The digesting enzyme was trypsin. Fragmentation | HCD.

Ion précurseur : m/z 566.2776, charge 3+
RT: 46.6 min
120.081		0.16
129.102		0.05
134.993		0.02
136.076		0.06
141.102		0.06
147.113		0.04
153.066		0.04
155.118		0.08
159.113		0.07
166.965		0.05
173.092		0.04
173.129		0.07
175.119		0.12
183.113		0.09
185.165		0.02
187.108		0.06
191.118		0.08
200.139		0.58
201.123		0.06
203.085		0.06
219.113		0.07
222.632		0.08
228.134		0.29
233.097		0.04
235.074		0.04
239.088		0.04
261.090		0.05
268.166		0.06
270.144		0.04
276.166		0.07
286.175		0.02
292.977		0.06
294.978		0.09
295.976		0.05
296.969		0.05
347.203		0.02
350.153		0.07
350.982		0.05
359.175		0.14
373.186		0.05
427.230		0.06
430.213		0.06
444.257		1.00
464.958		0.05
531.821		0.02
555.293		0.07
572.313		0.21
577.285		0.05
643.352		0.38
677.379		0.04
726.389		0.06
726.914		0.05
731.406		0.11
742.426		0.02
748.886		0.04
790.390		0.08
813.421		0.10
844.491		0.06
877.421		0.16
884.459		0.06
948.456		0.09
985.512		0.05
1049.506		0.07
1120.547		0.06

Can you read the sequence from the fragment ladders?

In neutral form, the 3+ precursor at m/z 566.2776 has a mass of 1695.811 Da.

y series, read from the C-terminus, beginning at water plus a proton (19.018):
y1 175.119: +156.101 = R
y2 276.166: +101.047 = T
y3 347.203: +71.037 = A
y4 444.257: +97.054 = P
y5 572.313: +128.056 = Q
y6 643.352: +71.039 = A
y7 790.390: +147.038 = M(+15.99)
y8 877.421: +87.031 = S
y9 948.456: +71.035 = A
y10 1049.506: +101.050 = T
y11 1120.547: +71.041 = A
Step from the last y ion to MH+: 576.27 = an open gap

Reading from the N-terminal end, the b series starts at a proton (1.007):
b2 228.134: +227.127 = a gap (could be A + R, or L/I + N, or Q + V, in either order)
b3 359.175: +131.041 = M
b4 430.213: +71.038 = A
b5 577.285: +147.072 = F

That gives <227.127>MAFATASM(ox)AQPATR; these steps do not settle the rest.

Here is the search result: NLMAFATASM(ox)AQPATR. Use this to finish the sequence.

The gap of 227.127 is NL, calculated 227.127.
Peptide mass: 1695.807 Da (calculated).

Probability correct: 99%
Peak labels: 120.081 immonium F, 173.092 internal AT, 175.119 y1, 191.118 internal AF-CO, 200.139 a2, 203.085 internal MA, 219.113 internal AF, 222.632 y4²⁺, 228.134 b2, 235.074 internal SM(ox), 270.144 internal PAT, 276.166 y2, 347.203 y3, 350.153 internal MAF, 359.175 b3, 427.230 y4-NH3, 430.213 b4, 444.257 y4, 555.293 y5-NH3, 572.313 y5, 577.285 b5, 643.352 y6, 726.389 y7-CH4SO, 790.390 y7, 813.421 y8-CH4SO, 877.421 y8, 884.459 y9-CH4SO, 948.456 y9, 985.512 y10-CH4SO, 1049.506 y10, 1120.547 y11